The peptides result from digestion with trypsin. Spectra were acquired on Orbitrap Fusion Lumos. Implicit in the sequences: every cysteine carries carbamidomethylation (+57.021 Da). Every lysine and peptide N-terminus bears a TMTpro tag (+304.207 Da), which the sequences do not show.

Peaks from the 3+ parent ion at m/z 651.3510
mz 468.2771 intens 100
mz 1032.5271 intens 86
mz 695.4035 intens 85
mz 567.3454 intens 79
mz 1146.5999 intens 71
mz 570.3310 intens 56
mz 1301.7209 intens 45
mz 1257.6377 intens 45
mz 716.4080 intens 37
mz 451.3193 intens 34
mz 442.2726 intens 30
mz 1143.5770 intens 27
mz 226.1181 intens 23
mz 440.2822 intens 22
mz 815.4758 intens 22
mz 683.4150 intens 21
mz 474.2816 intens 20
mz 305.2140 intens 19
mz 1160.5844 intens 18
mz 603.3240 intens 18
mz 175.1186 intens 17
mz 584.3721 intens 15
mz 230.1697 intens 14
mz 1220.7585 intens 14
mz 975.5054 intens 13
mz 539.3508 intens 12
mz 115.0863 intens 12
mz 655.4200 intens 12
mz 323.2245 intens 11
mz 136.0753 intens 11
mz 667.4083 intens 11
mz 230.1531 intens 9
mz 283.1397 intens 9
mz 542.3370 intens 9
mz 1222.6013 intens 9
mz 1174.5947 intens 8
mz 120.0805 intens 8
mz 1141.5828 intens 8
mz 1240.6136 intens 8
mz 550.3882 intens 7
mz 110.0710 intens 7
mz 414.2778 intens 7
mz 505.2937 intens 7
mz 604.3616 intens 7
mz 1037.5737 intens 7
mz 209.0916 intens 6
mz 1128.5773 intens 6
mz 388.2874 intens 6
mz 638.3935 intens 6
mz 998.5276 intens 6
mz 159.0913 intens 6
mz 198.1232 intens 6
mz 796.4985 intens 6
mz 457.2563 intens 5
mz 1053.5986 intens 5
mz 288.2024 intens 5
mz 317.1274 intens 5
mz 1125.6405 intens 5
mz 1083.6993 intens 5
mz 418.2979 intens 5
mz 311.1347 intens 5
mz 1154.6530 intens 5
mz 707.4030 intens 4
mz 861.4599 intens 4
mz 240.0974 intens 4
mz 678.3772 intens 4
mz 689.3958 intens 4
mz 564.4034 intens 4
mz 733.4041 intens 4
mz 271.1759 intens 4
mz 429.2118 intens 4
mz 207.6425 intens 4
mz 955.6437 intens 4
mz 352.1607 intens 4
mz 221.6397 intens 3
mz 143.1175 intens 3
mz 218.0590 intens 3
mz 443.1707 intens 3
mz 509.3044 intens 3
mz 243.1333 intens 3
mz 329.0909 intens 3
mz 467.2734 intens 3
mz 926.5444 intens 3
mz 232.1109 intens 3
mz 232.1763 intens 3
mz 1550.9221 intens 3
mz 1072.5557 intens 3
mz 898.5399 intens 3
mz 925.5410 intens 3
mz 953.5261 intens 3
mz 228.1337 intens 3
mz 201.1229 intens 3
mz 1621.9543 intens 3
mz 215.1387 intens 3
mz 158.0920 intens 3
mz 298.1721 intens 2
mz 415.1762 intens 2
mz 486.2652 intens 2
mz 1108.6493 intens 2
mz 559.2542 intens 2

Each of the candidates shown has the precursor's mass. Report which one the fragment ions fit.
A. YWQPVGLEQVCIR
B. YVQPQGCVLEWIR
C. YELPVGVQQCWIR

Which one? B, YVQPQGCVLEWIR. The number of matched b and y ions is 3 for A, 13 for B and 5 for C.

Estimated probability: 99%
Fragment assignments: y1 175.1186; y2 288.2024; y3 474.2816; y4 603.3240; y5 716.4080; y6 815.4758; y7 975.5054; y8 1032.5271; y9 1160.5844; y10 1257.6377; b1 468.2771; b2 567.3454; b3 695.4035; y1-17 158.0920; y2-17 271.1759; y3-17 457.2563; y10-17 1240.6136; b3-17 678.3772; a1 440.2822; a2 539.3508; a3 667.4083; internal-QP-28 198.1232; internal-LE-28 215.1387; internal-GC 218.0590; internal-QP 226.1181; internal-VQ 228.1337; internal-LE 243.1333; internal-PQG 283.1397; internal-GCV 317.1274; internal-LEW 429.2118; internal-PQGC 443.1707; Y immonium 136.0753; W immonium 159.0913; cleaved tag 305.2140